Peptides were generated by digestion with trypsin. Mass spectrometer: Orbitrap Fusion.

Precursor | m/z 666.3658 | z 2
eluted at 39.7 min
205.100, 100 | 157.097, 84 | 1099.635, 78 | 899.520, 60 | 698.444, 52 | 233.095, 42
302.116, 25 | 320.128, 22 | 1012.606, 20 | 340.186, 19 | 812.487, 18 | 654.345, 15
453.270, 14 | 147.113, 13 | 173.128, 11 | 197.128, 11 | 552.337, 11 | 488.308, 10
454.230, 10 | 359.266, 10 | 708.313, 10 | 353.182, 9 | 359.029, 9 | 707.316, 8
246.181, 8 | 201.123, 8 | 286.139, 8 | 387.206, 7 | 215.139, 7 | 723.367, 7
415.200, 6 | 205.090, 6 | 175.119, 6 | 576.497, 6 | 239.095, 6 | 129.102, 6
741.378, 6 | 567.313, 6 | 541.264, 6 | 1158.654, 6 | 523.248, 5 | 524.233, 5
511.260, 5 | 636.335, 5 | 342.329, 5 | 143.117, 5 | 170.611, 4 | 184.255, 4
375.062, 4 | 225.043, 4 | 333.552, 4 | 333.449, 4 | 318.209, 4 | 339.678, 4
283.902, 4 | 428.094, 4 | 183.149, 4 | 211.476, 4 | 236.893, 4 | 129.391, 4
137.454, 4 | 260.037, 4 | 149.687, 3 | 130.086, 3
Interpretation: TMSLSNPIEIVK (prob. 75%); else TMSLSNPLEIVK (prob. 25%)
Mass alone cannot separate the I and L versions.
Peak identities, taking the likeliest candidate: 129.102 [y1-H2O] | 130.086 [y1-NH3] | 147.113 [y1] | 173.128 [internal-SL-CO] | 201.123 [internal-SL] | 205.100 [a2] | 233.095 [b2] | 246.181 [y2] | 302.116 [b3-H2O] | 320.128 [b3] | 340.186 [internal-PIE] | 359.266 [y3] | 415.200 [b4-H2O] | 453.270 [internal-PIEI] | 454.230 [internal-NPIE] | 488.308 [y4] | 552.337 [internal-PIEIV] | 698.444 [y6] | 812.487 [y7] | 899.520 [y8] | 1012.606 [y9] | 1099.635 [y10]